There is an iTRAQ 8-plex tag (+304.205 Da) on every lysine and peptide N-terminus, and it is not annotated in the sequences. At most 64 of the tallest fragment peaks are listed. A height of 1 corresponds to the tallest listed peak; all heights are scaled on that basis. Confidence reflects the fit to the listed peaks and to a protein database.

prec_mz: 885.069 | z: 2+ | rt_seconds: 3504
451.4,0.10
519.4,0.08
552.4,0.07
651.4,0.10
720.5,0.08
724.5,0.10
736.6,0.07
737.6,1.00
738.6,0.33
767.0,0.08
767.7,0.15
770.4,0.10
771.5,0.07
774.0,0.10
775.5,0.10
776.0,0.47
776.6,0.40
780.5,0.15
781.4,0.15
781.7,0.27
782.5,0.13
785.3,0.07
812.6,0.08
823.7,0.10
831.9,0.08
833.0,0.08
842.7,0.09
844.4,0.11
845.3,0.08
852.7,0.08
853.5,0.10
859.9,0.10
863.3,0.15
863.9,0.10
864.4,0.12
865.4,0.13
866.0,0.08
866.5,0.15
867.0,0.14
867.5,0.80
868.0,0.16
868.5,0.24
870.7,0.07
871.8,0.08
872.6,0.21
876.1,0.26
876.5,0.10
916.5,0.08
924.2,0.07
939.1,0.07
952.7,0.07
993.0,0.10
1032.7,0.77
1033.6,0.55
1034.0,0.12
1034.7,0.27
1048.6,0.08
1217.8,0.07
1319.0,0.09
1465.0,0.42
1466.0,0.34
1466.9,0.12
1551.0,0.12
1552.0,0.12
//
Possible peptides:
1. KPAAAAVTK (very likely, 95%)
Modifications: only the fixed ones
Formula: C59[13C]21H141N20[15N]3O20
Intensity explained: 30%
Bond coverage: 4 of 8
Protein match: H1.2 linker histone, cluster member (H1f2, A0A0G2K654)
Precursor neutral mass: 1768.123 Da
Peak assignments: 451.4 y(1); 552.4 y(2); 651.4 y(3); 1032.7 y(8); 737.6 b(1); 1217.8 b(7); 1319.0 b(8); 775.5 y(5)-H2O; 876.1 p-H2O 2+; 738.6 b(1) isotope; 1033.6 y(8) isotope

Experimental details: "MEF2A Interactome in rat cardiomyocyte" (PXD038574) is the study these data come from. The material is from Rattus norvegicus. Conditions of this sample: strain: Sprague Dawley; material: primary neonatal cardiomyocytes; treatment: anti-Flag immunoprecipitation; medium: DMEM/F12 with 10% fetal bovine serum; mixed conditions: 3 Flag-MEF2A transfected and 3 non-transfected control IPs. Proteins were subjected to digestion with trypsin. Spectra were acquired by CID fragmentation; the instrument was Orbitrap Fusion. MS2 resolution: low (0.5 m/z tolerance).